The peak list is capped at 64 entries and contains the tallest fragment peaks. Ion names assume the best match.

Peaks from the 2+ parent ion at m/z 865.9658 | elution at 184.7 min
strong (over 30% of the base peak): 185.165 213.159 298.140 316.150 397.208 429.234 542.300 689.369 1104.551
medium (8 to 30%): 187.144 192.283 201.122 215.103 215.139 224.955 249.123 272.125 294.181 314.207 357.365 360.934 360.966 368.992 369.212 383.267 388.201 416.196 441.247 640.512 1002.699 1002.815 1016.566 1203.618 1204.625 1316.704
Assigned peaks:
- 298.140: b3-H2O
- 316.150: b3
- 1104.551: y10
- 397.208: b4-H2O
- 185.165: VL-CO internal
- 429.234: DTVL internal
- 213.159: VL internal
- 689.369: y5
- 542.300: y4
- 201.122: TV internal
- 249.123: FT internal
- 215.103: b2
- 294.181: y2
- 1316.704: y12
- 1203.618: y11
- 314.207: TVL internal
- 441.247: y3
Candidate sequences:
1. VDTVLVGGAMVFTFFK: very high, 99%
Elemental formula: C83H127N17O21S | Precursor mass error: +3.3 ppm | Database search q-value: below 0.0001 | Species: Chlorobaculum tepidum | Residues the ladder does not order: V1-D2, G7-V11, F15-K16

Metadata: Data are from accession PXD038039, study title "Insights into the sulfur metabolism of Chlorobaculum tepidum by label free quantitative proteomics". The sample was taken from Chlorobaculum tepidum TLS. The sample: material: whole cell lysate; time: 20 hours post incubation. Digestion of the proteins employed trypsin. Precursor fragmentation: HCD.